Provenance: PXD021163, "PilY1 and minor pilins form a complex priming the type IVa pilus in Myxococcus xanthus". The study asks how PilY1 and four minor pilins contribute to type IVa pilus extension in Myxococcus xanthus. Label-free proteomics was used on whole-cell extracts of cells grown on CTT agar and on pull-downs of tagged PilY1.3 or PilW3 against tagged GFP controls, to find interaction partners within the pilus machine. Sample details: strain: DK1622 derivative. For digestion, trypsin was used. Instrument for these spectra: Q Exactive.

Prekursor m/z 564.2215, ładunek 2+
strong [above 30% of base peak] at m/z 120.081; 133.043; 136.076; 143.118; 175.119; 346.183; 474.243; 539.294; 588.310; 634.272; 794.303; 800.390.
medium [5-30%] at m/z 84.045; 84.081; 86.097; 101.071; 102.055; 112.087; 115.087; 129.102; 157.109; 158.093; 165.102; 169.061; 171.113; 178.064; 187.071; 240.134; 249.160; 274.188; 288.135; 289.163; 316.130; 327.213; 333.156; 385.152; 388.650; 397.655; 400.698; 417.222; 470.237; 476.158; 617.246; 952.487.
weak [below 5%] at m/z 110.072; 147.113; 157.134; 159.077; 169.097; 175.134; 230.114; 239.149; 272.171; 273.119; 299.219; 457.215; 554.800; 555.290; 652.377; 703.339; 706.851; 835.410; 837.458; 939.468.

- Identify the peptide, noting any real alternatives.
  EGFC[+57.0215]C[+57.0215]GAGGGR, 99%

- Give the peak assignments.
  175.119	y1
120.081	Imm-F
474.243	y6
634.272	y7
133.043	Imm-C(cam)
794.303	y8
346.183	y4
112.087	Imm-R-NH3
187.071	b2
397.655	y8^2
158.093	y1-NH3
417.222	y5
102.055	a1
289.163	y3
169.061	b2-H2O
84.045	Imm-E-H2O
316.130	b3-H2O
617.246	y7-NH3
476.158	b4-H2O
157.109	y1-H2O
159.077	a2
457.215	y6-NH3
Further peaks fit a co-eluting peptide: AVRPDLGQDR (2+), giving b2 171.113, b3 327.213, b5 539.294, y5 588.310, b6 652.377, y6 703.339, y7 800.390, b8 837.458, b9 952.487